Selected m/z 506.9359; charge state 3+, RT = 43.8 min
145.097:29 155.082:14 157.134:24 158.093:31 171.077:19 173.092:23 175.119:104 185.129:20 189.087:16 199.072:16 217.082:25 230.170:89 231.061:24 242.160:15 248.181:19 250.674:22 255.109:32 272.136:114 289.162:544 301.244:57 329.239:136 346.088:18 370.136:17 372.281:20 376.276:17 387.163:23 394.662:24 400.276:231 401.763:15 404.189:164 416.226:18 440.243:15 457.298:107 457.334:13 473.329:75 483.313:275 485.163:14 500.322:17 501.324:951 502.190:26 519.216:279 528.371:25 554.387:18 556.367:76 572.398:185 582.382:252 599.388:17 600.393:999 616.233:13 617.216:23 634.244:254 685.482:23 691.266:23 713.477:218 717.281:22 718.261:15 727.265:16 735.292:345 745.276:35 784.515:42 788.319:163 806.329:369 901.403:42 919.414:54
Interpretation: (tmt)-VATVIATDDDNR (confidence 0.99)
Modified residues: a TMT 6/10/11-plex tag on the N-terminus
Chemical formula: C60[13C]4H108N17[15N]O24
Mass error: -2.0 ppm
Backbone bonds with an ion: 11 of 11
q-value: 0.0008
Precursor neutral mass: 1517.786 Da
Fragment ions: [(145.097, "AT-CO internal"), (155.082, "AT-H2O internal"), (157.134, "IA-CO internal"), (158.093, "y1-NH3+"), (173.092, "AT internal"), (175.119, "y1+"), (185.129, "IA internal"), (189.087, "TD-CO internal"), (199.072, "TD-H2O internal"), (217.082, "TD internal"), (230.170, "cleaved tag"), (231.061, "DD internal"), (272.136, "y2-NH3+"), (289.162, "y2+"), (301.244, "a1+"), (329.239, "b1+"), (346.088, "DDD internal"), (372.281, "a2+"), (387.163, "y3-NH3+"), (394.662, "y7-H2O++"), (400.276, "b2+"), (404.189, "y3+"), (473.329, "a3+"), (483.313, "b3-H2O+"), (501.324, "b3+"), (502.190, "y4-NH3+"), (519.216, "y4+"), (572.398, "a4+"), (582.382, "b4-H2O+"), (600.393, "b4+"), (616.233, "y5-H2O+"), (617.216, "y5-NH3+"), (634.244, "y5+"), (685.482, "a5+"), (713.477, "b5+"), (717.281, "y6-H2O+"), (718.261, "y6-NH3+"), (735.292, "y6+"), (784.515, "b6+"), (788.319, "y7-H2O+"), (806.329, "y7+"), (901.403, "y8-H2O+"), (919.414, "y8+")]

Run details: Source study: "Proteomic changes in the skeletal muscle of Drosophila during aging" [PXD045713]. Organism of origin: Drosophila melanogaster. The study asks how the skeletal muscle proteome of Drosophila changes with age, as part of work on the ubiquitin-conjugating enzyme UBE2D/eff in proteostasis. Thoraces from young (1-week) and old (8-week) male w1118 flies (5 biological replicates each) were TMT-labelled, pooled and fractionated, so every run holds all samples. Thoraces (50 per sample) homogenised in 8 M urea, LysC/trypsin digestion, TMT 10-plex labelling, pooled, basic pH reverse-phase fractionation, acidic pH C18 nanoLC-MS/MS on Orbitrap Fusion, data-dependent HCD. The sample: run type: fraction series; strain: w1118; material: thorax (skeletal muscle), male; mixed conditions: age 1 week and 8 weeks; fraction: 13. The sample was digested using trypsin. Mass spectrometer: Orbitrap Fusion. Fragmentation method: HCD.